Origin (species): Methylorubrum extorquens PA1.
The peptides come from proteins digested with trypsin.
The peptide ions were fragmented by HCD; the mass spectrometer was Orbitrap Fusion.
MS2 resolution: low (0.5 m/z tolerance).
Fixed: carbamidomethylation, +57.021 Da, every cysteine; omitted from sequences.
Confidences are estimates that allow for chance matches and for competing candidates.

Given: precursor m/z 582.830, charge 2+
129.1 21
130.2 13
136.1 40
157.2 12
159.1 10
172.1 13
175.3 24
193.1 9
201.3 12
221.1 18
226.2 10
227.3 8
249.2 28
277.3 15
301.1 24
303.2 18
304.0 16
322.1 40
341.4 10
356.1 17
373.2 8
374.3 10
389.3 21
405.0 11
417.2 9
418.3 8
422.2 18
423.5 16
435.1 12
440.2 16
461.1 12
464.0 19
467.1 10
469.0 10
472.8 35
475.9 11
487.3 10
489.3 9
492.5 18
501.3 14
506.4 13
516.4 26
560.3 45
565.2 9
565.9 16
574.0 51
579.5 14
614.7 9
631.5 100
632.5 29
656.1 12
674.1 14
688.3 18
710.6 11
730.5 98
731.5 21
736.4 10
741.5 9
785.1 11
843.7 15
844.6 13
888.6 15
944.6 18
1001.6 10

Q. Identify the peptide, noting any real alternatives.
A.
#1 YGTLVAWAKR (99%)

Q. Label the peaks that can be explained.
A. 303.2 y2, 374.3 y3, 560.3 y4, 631.5 y5, 730.5 y6, 843.7 y7, 944.6 y8, 472.8 y8²⁺, 1001.6 y9, 501.3 y9²⁺, 221.1 b2, 322.1 b3, 435.1 b4, 417.2 b4-H2O, 516.4 b5-H2O, 193.1 a2, 574.0 prec-H2O²⁺, 159.1 Imm-W, 632.5 y5 M+1, 731.5 y6 M+1

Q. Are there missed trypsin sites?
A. No cut occurred after K9, so the count is 1.

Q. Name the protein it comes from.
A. Ferritin-like domain-containing protein (BK022_08380, A0A1S1P6T4), residues 121 to 130.

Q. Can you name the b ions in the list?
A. b2, b3 and b4.

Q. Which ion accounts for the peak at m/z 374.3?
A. Identity of m/z 374.3: y3 - the last 3 residues (AKR), charge 1+.